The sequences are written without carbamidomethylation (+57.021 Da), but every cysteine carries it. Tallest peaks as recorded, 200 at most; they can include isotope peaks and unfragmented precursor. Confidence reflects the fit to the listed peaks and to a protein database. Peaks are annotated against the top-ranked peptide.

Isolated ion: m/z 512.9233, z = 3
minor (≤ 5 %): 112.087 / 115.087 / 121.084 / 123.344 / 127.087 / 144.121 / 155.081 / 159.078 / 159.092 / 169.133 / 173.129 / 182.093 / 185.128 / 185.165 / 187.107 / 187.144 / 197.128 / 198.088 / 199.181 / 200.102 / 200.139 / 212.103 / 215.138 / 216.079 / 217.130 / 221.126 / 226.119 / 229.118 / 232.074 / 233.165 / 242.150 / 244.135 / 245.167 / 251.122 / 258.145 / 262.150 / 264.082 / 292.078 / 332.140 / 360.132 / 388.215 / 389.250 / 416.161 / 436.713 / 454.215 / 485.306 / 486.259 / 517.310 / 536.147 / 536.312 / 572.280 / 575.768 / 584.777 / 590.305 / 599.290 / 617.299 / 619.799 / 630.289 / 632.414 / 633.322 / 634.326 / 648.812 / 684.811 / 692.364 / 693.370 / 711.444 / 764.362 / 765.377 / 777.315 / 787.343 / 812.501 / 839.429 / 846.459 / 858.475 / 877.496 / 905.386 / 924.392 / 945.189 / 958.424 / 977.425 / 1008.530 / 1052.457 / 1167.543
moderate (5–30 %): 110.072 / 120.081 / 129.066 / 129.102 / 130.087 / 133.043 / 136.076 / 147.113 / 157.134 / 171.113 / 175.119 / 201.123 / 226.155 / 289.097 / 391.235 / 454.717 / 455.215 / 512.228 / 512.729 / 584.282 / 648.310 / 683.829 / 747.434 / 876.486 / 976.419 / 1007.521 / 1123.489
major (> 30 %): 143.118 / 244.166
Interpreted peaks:
- 147.113: y1+ +K
- 244.166: y2+ +P
- 391.235: y3+ +F
- 632.414: y5+ +KL
- 747.434: y6+ +D
- 876.486: y7+ +E
- 1007.521: y8+ +M
- 1167.543: y9+ +C
- 584.282: y9++
- 619.799: y10++ +A
- 648.310: y11++ +G
- 683.829: y12++ +A
- 171.113: b2+ +GI
- 242.150: b3+ +A
- 129.102: y1-H2O+
- 130.087: y1-NH3+
- 226.155: y2-H2O+
- 858.475: y7-H2O+
- 575.768: y9-NH3++
- 143.118: a2+
- 129.066: int(AG)
- 157.134: int(IA-CO)
- 185.128: int(IA)
- 200.102: int(AGA)
- 232.074: int(AC)
- 264.082: int(CM-CO)
- 289.097: int(GAC)
- 292.078: int(CM)
- 360.132: int(AGAC)
- 486.259: int(EDKL)
- 536.147: int(CMED)
- 120.081: immonium F
- 133.043: immonium C(cam)
- 121.084: immonium F iso1
- 144.121: a2+ iso1
- 245.167: y2+ iso1
- 648.812: y11++ iso1
- 877.496: y7+ iso1
- 1008.530: y8+ iso1
Peptide candidates:
1. GIAGACMEDKLFPK (high)
Mass error: +0.3 ppm
Intensity explained: 62%

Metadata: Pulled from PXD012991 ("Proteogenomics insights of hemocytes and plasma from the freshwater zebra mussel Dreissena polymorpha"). The sample was taken from Dreissena polymorpha. Proteogenomic study of zebra mussel hemolymph combining RNA-seq-derived protein databases with shotgun proteomics to discover immune proteins in hemocytes and plasma. Four hemolymph-derived protein samples were analysed. Proteolytic enzyme: trypsin. Instrument | Q Exactive.